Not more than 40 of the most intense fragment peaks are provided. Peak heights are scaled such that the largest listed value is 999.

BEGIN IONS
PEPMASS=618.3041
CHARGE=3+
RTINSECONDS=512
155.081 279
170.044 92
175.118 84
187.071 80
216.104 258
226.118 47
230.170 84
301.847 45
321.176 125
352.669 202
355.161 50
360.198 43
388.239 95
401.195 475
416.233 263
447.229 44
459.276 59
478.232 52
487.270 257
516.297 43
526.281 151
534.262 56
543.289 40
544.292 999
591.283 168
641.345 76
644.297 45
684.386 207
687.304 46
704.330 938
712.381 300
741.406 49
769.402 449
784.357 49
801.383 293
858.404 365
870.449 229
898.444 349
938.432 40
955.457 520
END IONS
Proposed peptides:
* [+229.1629]-GEAGPAGEPGPP[+15.9949]GSSGQR [90%]
PTMs: a TMT 6/10/11-plex tag on the N-terminus and oxidation on P12
Chemical formula: C73[13C]4H122N23[15N]O29
Intensity explained: 92%
Protein match: Type I collagen (A0A3G1ZIU1)
Location: 721-738
Residues the ladder does not order: G1-E2, G16-Q17
Peaks accounted for:
175.118: y1 +R
360.198: y3 +GQ
447.229: y4 +S
534.262: y5 +S
591.283: y6 +G
704.330: y7 +P[+15.9949]
352.669: y7++
801.383: y8 +P
401.195: y8++
858.404: y9 +G
955.457: y10 +P
478.232: y10++
416.233: b2 +[+229.1629]-GE
487.270: b3 +A
544.292: b4 +G
641.345: b5 +P
712.381: b6 +A
769.402: b7 +G
898.444: b8 +E
687.304: y7-NH3
784.357: y8-NH3
938.432: y10-NH3
526.281: b4-H2O
388.239: a2
459.276: a3
516.297: a4
684.386: a6
741.406: a7
870.449: a8
155.081: int GP
187.071: int GE
226.118: int AGP
355.161: int EAGP
230.170: whole tag

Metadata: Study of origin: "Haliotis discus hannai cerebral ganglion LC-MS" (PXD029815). The sample was obtained from Haliotis discus hannai. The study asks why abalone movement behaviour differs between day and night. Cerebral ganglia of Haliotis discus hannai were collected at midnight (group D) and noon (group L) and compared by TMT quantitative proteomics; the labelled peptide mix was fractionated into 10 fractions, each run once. Protein cleavage by trypsin. These are HCD spectra acquired on LTQ FT.